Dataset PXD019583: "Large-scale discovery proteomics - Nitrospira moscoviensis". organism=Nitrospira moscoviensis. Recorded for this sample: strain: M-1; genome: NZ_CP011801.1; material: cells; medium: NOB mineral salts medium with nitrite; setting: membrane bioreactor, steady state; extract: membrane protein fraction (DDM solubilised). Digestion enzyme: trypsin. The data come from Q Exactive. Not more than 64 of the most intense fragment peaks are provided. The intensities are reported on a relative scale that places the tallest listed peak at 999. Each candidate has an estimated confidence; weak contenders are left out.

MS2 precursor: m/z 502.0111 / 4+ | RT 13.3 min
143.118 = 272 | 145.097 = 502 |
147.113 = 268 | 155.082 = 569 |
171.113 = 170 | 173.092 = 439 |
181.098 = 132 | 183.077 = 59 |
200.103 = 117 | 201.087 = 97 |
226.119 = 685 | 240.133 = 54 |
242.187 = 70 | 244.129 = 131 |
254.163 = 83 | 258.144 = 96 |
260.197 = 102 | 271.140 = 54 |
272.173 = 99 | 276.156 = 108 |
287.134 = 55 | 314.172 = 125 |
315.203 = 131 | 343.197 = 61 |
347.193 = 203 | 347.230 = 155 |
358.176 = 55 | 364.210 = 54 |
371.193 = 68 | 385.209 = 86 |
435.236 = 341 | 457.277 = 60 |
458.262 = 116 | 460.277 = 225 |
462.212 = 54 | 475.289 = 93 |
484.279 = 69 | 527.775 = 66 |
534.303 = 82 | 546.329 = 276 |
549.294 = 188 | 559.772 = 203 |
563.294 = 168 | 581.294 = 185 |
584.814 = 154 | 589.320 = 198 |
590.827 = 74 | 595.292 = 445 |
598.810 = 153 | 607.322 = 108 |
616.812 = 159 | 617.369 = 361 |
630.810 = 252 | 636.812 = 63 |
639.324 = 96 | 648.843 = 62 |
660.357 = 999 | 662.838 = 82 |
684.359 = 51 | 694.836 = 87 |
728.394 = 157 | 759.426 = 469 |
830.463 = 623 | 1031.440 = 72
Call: RM(+15.99)SAEAQRTAAAQAAQSLK (99%)
PTMs: oxidation on M2
Formula: C80H141N29O29S
Calculated mass: 2004.0171 Da
Precursor error: -0.9 ppm
Cleavages seen: 10 of 18
Protein: Lipoprotein (NITMOv2_3711, A0A0K2GGL1)
Residues: 110-128
Organism: Nitrospira moscoviensis
Neutral mass: 2004.015 Da
Order taken from the database: R1-A4, E5-A10
Fragment annotation:
147.11  y1
226.12  int(TAA-H2O)
242.19  y2-H2O
244.13  int(TAA)
260.20  y2
271.14  int(AAQ)
287.13  int(AQS)
347.23  y3
358.18  int(AAQS)
364.21  y7-H2O 2+
457.28  y4-H2O
458.26  y4-NH3
462.21  b4
475.29  y4
546.33  y5
559.77  b10 2+
595.29  b11 2+
617.37  y6
630.81  b12 2+
694.84  b13 2+
728.39  y7-NH3